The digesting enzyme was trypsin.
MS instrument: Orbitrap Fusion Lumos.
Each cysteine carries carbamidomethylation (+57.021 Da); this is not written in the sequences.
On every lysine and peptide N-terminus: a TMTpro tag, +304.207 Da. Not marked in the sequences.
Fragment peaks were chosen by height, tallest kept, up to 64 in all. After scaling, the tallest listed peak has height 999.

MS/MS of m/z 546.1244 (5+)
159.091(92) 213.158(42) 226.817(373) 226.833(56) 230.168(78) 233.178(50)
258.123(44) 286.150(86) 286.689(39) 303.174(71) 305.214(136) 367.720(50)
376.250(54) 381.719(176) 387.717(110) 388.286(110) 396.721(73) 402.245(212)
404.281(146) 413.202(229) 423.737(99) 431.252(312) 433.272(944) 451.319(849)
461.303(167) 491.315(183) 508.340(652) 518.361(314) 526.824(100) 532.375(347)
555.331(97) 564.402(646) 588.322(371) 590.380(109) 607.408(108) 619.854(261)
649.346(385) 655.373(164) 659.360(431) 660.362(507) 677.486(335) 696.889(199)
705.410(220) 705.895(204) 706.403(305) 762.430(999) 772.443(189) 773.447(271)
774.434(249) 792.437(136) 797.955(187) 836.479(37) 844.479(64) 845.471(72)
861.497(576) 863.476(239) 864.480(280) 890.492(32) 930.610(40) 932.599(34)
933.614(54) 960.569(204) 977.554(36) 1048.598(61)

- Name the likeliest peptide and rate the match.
  WKEGEATLAPSLDLVGK, confident

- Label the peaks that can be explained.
  imm. W	159.091
cleaved tag	305.214
internal-PSLD	413.202
y1	451.319
y2-NH3	491.315
y2	508.340
b3^2	526.824
b4^2	555.331
y3-NH3	590.380
y3	607.408
b5^2	619.854
b6^2	655.373
b7-H2O^2	696.889
b7^2	705.895
b7^2 M+1	706.403
b8^2	762.430
b9^2	797.955
Probably mixed in: VSVDSALAWVQR, 3+, precursor 545.64. Ions: y2 303.174, y3 402.245, y4 588.322, y5 659.360, b4 705.410, y6 772.443, b5 792.437, b6 863.476